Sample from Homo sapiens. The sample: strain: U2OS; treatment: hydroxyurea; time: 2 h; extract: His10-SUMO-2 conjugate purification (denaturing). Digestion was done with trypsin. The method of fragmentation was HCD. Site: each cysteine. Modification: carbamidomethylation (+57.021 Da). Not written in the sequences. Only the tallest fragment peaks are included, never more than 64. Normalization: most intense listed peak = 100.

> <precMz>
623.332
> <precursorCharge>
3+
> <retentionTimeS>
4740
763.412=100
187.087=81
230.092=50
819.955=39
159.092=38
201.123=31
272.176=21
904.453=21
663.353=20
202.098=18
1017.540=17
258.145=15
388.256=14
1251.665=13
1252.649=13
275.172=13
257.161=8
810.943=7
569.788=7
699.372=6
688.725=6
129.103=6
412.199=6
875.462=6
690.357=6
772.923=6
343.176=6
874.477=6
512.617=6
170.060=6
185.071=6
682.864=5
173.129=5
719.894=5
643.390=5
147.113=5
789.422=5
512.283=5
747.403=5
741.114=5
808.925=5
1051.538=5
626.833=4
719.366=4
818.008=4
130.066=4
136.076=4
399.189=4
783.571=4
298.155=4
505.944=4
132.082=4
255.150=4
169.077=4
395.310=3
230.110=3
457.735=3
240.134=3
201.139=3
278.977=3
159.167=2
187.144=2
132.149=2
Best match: (carb)-WISIMTERSVPHLQK
Match confidence: 0.99
Other possibilities: n/a
Chemical formula: C83H134N24O23S | Bond coverage: 7 of 14 | Precursor neutral mass: 1866.974 Da
Fragment ions: 129.103: y1-H2O, 147.113: y1, 159.092: W immonium, 173.129: internal IS-CO, 201.123: internal IS, 202.098: a1, 230.092: b1, 257.161: y2-H2O, 258.145: y2-NH3, 275.172: y2, 343.176: b2, 388.256: y3, 412.199: b3-H2O, 663.353: y11++, 719.894: y12++, 763.412: y13++, 810.943: y14-H2O++, 819.955: y14++